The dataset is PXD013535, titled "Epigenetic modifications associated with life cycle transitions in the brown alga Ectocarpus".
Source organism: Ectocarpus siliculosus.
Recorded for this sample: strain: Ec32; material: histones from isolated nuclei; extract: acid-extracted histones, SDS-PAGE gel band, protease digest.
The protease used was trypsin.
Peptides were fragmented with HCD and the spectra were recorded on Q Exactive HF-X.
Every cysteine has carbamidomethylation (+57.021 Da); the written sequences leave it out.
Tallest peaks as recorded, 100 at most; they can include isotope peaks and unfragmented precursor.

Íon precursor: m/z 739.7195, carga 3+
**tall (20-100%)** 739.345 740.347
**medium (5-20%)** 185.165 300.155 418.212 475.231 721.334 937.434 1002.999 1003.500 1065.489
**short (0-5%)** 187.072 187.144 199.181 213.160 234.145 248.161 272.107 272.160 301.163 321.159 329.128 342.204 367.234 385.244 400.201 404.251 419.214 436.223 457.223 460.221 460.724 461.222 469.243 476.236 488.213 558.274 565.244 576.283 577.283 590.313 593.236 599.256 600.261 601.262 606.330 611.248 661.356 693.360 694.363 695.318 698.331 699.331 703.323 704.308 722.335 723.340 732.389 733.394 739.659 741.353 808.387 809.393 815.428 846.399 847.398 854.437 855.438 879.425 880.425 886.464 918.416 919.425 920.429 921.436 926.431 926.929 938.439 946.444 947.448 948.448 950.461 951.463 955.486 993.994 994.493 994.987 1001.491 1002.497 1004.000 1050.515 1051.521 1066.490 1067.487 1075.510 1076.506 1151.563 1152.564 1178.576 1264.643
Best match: VIPDKANNTLTIEDSGIGMTK - 99%
Formula: C94H161N25O34S | Error: +0.4 ppm | Matched intensity: 24% | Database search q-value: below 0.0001 | Source protein: Heat shock protein 90 (HSP2, D7FJU9) | Location: 75-95 | Measured neutral mass: 2216.137 Da
Fragment matches:
- a2, 185.165
- y4-H2O, 418.212
- y19^2, 1002.999
- y9, 937.434
- y19^2 iso1, 1003.500
- y11, 1151.563
- y11^2, 576.283
- b2, 213.160
- y8, 808.387
- y4, 436.223
- y9-H2O, 919.425
- y10, 1050.515
- y19^2 iso2, 1004.000
- y7, 693.360
- y9 iso1, 938.439
- y11 iso1, 1152.564
- y19-NH3^2, 994.493
- y4-H2O iso1, 419.214
- y9-H2O iso1, 920.429
- y2, 248.161
- y10 iso1, 1051.521
- y6, 606.330
- y19-NH3^2 iso1, 994.987
- y8 iso1, 809.393
- y19-H2O^2, 993.994
- y7 iso1, 694.363
- y9-H2O iso2, 921.436
- y12, 1264.643